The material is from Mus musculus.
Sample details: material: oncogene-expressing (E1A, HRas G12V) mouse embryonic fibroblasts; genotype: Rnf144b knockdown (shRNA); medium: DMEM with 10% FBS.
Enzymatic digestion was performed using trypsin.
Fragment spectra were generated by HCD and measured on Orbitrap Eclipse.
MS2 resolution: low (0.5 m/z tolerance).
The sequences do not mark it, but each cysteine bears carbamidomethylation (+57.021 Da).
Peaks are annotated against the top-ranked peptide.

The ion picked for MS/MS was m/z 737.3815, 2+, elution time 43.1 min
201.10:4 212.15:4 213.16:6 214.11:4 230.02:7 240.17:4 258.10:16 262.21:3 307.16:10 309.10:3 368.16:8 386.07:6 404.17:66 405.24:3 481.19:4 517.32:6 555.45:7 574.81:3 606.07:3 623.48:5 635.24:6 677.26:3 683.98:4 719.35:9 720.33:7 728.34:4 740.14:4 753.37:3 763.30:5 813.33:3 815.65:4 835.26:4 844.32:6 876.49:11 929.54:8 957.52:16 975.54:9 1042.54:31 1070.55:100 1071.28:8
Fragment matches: 307.16 y2 +CK, 404.17 y3 +P, 517.32 y4 +L, 555.45 b5, 844.32 b7 +EC, 957.52 b8 +L, 1070.55 b9 +L, 929.54 a8, 1042.54 a9, 728.34 precursor-H2O++, 405.24 y3 13C
Assignment: ALVRDECLLPCK
Posterior probability: 0.99
Modifications: only the fixed ones
Precursor mass error: +0.3 ppm
Share of listed intensity explained: 61%
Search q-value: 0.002
Protein match: Nuclear protein localization protein 4 homolog (Nploc4, P60670)
Position in protein: 393-404
Taxon: Mus musculus
Neutral mass: 1472.748 Da